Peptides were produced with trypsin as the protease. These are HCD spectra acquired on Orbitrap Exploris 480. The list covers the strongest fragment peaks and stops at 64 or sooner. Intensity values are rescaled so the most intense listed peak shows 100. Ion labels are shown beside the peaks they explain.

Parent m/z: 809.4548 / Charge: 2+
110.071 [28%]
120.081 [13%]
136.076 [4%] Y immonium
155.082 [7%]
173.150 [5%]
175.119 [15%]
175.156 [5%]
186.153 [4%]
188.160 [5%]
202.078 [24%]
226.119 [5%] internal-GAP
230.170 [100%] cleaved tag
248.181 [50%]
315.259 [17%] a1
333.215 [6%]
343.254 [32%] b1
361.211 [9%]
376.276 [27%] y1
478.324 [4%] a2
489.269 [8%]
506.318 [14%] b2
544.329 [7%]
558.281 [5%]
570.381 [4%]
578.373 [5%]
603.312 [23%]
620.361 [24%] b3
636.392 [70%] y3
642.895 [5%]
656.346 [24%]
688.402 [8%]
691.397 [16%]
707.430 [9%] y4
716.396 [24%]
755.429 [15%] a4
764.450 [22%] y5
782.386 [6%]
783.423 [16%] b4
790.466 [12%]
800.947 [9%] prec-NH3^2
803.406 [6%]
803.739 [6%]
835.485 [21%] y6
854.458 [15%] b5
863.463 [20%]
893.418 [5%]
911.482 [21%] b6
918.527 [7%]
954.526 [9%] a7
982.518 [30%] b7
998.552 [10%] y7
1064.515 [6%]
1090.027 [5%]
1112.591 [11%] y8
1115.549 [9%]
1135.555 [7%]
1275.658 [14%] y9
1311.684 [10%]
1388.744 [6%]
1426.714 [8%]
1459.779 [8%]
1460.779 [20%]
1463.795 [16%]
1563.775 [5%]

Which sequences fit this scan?
(tmt)-LYNYAGAPYK(tmt)
Est. probability: 99%

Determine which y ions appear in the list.
y1, y3, y4, y5, y6, y7, y8 and y9.